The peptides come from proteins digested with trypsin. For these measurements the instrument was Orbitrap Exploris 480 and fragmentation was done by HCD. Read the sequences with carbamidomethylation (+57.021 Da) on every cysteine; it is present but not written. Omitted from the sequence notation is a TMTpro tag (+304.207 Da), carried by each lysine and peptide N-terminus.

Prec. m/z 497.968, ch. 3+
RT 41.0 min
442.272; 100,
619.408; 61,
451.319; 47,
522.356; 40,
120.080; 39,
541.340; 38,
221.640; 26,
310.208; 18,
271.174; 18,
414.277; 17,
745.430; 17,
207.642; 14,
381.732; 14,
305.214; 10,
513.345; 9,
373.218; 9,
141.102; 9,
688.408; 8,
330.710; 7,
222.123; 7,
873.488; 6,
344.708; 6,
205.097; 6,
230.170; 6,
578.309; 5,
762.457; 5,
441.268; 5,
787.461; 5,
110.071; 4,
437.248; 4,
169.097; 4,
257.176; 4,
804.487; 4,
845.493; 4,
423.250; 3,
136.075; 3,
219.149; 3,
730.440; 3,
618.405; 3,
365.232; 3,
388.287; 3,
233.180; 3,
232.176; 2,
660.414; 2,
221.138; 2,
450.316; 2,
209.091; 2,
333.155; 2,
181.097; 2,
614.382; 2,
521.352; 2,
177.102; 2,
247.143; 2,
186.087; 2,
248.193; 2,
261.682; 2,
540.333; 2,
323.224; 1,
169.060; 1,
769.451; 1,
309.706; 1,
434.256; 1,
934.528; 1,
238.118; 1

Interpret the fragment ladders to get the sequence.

The neutral mass calculated from the precursor m/z 497.968 and charge 3+ is 1490.882 Da.

y-ion series, C-terminus onward, starting at 19.018 (water plus a proton):
y1 451.319: +432.301 = K(+304.21)
y2 522.356: +71.037 = A
y3 619.408: +97.052 = P
y5 804.487: +185.079 = possibly A + N, or G + Q
The gap from the last y ion to the whole peptide (MH+) is 687.40, which corresponds to unidentified residues

b series | from N-terminus | start H+ (1.007):
b1 442.272: +441.265 = H with the terminal +304.21
b2 541.340: +99.068 = V
b3 688.408: +147.068 = F
b4 745.430: +57.022 = G
b5 873.488: +128.058 = Q
The gap from the last b ion to the whole peptide (MH+, less water) is 600.39, which corresponds to unidentified residues

HVFGQPAK, calculated mass 1490.885 Da, is the peptide that was matched.

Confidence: 0.99
Annotated peaks: 451.32 y1, 522.36 y2, 261.68 y2 2+, 619.41 y3, 310.21 y3 2+, 804.49 y5, 442.27 b1, 221.64 b1 2+, 541.34 b2, 271.17 b2 2+, 688.41 b3, 344.71 b3 2+, 745.43 b4, 373.22 b4 2+, 873.49 b5, 437.25 b5 2+, 730.44 y4-NH3, 787.46 y5-NH3, 934.53 y6-NH3, 414.28 a1, 513.35 a2, 660.41 a3, 845.49 a5, 141.10 int. PA-CO, 169.10 int. PA, 177.10 int. FG-CO, 186.09 int. GQ, 205.10 int. FG, 219.15 int. VF-CO, 247.14 int. VF, 333.16 int. FGQ, 110.07 immonium H, 120.08 immonium F, 305.21 tag ion